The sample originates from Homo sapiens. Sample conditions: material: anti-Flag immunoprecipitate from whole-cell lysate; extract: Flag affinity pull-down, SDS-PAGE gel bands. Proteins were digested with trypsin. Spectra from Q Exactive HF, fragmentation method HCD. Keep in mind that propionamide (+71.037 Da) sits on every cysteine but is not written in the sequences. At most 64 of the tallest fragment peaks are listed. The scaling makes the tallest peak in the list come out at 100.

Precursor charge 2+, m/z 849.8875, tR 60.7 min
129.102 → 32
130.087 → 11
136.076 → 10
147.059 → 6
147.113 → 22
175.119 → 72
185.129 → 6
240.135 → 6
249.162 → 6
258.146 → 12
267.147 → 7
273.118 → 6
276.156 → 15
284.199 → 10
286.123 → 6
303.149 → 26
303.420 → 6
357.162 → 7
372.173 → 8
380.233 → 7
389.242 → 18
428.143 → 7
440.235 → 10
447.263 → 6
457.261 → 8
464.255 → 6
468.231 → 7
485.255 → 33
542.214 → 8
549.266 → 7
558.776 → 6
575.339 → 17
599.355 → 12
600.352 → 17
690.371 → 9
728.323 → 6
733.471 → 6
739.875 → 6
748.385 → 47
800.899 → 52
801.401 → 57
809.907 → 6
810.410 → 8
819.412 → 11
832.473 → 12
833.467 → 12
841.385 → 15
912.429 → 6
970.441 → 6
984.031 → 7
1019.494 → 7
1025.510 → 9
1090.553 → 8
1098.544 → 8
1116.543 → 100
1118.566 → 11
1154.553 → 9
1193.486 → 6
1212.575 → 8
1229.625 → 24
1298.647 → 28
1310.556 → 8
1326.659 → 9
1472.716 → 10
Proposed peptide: KCS[Phospho]LPAEEDSVLEK
ID confidence: 99%
Elemental formula: C68H116N17O29PS | Share of listed intensity explained: 58% | Bonds covered: 10 of 13 | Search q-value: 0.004 | Protein: Microtubule-associated protein 4 (MAP4, P27816) | Taxon: Homo sapiens | Measured neutral mass: 1697.760 Da | Order taken from the database: K1-C2, A6-E7, S10-V11
Ions assigned:
129.102 → 32 (y1-H2O)
130.087 → 11 (y1-NH3)
136.076 → 10 (?)
147.059 → 6 (?)
147.113 → 22 (y1)
175.119 → 72 (?)
185.129 → 6 (?)
240.135 → 6 (?)
249.162 → 6 (?)
258.146 → 12 (y2-H2O)
267.147 → 7 (?)
273.118 → 6 (?)
276.156 → 15 (y2)
284.199 → 10 (?)
286.123 → 6 (b2-NH3)
303.149 → 26 (b2)
303.420 → 6 (?)
357.162 → 7 (?)
372.173 → 8 (b3-H3PO4)
380.233 → 7 (?)
389.242 → 18 (y3)
428.143 → 7 (?)
440.235 → 10 (?)
447.263 → 6 (?)
457.261 → 8 (?)
464.255 → 6 (?)
468.231 → 7 (?)
485.255 → 33 (b4-H3PO4)
542.214 → 8 (internal PAEED)
549.266 → 7 (?)
558.776 → 6 (y10^2)
575.339 → 17 (y5)
599.355 → 12 (?)
600.352 → 17 (?)
690.371 → 9 (y6)
728.323 → 6 (?)
733.471 → 6 (?)
739.875 → 6 (?)
748.385 → 47 (?)
800.899 → 52 (precursor-H3PO4^2)
801.401 → 57 (y7-H2O)
809.907 → 6 (?)
810.410 → 8 (?)
819.412 → 11 (y7)
832.473 → 12 (?)
833.467 → 12 (?)
841.385 → 15 (precursor-NH3^2)
912.429 → 6 (?)
970.441 → 6 (?)
984.031 → 7 (?)
1019.494 → 7 (y9)
1025.510 → 9 (?)
1090.553 → 8 (?)
1098.544 → 8 (y10-H2O)
1116.543 → 100 (y10)
1118.566 → 11 (?)
1154.553 → 9 (?)
1193.486 → 6 (?)
1212.575 → 8 (b11-H3PO4)
1229.625 → 24 (y11)
1298.647 → 28 (y12-H3PO4)
1310.556 → 8 (b11)
1326.659 → 9 (?)
1472.716 → 10 (y13-H3PO4)